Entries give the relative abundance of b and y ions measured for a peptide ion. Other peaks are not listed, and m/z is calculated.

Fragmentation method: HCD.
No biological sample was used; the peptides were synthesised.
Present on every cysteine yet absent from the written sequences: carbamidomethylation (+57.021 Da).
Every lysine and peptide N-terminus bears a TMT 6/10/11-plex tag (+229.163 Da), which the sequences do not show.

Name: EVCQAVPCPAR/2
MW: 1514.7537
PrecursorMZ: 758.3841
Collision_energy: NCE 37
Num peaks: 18
175.119 57 y1
246.156 2 y2
343.209 22 y3
359.213 74 b1
458.281 30 b2
503.239 4 y4
579.281 2 y10^2+
600.292 67 y5
618.312 23 b3
699.361 16 y6
746.370 46 b4
770.398 23 y7
817.408 100 b5
898.456 20 y8
916.476 73 b6
1058.487 40 y9
1157.555 46 y10
1173.559 7 b8

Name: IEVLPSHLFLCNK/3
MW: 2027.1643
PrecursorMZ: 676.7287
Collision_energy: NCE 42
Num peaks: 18
325.678 1 y3^2+
343.254 10 b1
376.276 17 y1
472.297 39 b2
490.319 23 y2
503.300 18 b7^2+
559.842 5 b8^2+
571.365 64 b3
580.826 1 y7^2+
650.349 43 y3
684.449 100 b4
763.433 29 y4
781.502 7 b5
868.534 61 b6
910.502 32 y5
1005.593 3 b7
1023.586 10 y6
1344.730 1 y9

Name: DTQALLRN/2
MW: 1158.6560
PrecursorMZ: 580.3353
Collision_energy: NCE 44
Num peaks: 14
133.061 13 y1
289.162 7 y2
345.197 54 b1
402.246 4 y3
446.245 23 b2
514.309 12 b7^2+
515.330 3 y4
574.303 88 b3
586.367 4 y5
645.341 100 b4
714.426 5 y6
758.425 31 b5
815.473 16 y7
871.509 7 b6

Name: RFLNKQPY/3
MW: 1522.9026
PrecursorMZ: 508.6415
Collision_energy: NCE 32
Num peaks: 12
182.081 11 y1
193.639 8 b1^2+
267.173 3 b2^2+
279.134 100 y2
323.716 4 b3^2+
386.271 6 b1
559.366 32 b5^2+
623.395 62 b6^2+
760.467 11 b4
764.450 8 y4
878.493 4 y5
991.577 4 y6

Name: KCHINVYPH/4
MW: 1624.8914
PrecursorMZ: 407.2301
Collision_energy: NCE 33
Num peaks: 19
156.077 46 y1
253.130 45 y2
294.218 4 b1^2+
295.511 6 b3^3+
333.205 2 b4^3+
371.220 31 b5^3+
374.233 20 b2^2+
404.243 8 b6^3+
416.193 6 y3
442.762 100 b3^2+
490.948 4 b8^3+
499.305 7 b4^2+
515.261 3 y4
556.326 20 b5^2+
587.428 1 b1
605.860 10 b6^2+
629.304 6 y5
687.392 2 b7^2+
747.459 1 b2

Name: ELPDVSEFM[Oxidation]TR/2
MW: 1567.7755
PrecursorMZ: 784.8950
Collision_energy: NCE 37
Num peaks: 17
175.119 22 y1
276.167 9 y2
359.213 100 b1
472.297 62 b2
569.350 3 b3
570.270 4 y4
684.377 65 b4
699.313 1 y5
783.445 21 b5
786.345 3 y6
870.477 15 b6
885.413 6 y7
999.520 30 b7
1097.493 8 y9
1146.588 35 b8
1210.577 2 y10
1394.671 1 b10

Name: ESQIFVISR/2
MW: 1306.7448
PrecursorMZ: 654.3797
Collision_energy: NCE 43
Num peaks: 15
175.119 69 y1
262.151 20 y2
359.213 34 b1
375.235 12 y3
446.245 24 b2
474.303 10 y4
574.303 100 b3
621.372 15 y5
687.387 92 b4
734.456 7 y6
834.456 59 b5
862.515 6 y7
933.524 15 b6
949.547 22 y8
1046.608 2 b7

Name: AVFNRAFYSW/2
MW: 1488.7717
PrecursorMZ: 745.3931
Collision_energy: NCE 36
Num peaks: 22
205.097 64 y1
292.129 81 y2
301.207 98 b1
400.276 100 b2
409.248 66 b5^2+
444.766 21 b6^2+
455.193 13 y3
472.225 17 y7^2+
518.300 53 b7^2+
547.344 70 b3
599.832 49 b8^2+
643.348 77 b9^2+
661.387 47 b4
817.488 9 b5
829.399 15 y6
888.525 4 b6
943.442 23 y7
1035.594 17 b7
1090.510 62 y8
1189.579 74 y9
1198.657 9 b8
1285.689 4 b9

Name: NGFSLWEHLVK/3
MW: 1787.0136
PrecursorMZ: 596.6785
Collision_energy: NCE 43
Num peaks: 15
344.213 12 b1
363.247 10 y4^2+
376.276 78 y1
401.235 16 b2
475.344 100 y2
548.303 30 b3
588.428 55 y3
600.804 5 b8^2+
635.335 63 b4
725.487 12 y4
748.419 47 b5
854.530 4 y5
934.498 16 b6
1040.609 1 y6
1063.541 19 b7